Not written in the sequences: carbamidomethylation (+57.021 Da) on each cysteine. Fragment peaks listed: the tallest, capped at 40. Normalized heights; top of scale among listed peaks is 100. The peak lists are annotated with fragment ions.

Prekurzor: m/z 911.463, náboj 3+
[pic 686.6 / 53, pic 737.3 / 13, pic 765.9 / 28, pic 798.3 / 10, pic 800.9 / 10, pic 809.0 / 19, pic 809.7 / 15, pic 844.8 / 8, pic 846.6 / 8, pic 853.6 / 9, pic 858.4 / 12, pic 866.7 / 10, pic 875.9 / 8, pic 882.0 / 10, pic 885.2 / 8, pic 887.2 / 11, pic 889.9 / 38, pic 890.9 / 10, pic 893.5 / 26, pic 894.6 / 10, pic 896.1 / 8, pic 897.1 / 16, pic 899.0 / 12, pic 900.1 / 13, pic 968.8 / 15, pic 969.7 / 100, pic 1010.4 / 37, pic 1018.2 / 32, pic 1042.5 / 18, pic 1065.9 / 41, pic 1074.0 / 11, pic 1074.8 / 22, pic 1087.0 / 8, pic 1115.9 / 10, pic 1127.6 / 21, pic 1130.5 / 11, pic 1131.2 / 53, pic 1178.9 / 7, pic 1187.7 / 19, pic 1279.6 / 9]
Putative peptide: unknown

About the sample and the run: The sample was sourced from Mus musculus. Protease for the digest: trypsin. The peptide ions were fragmented by CID; the mass spectrometer was LTQ Orbitrap Elite. Fragment tolerance: 0.5 m/z.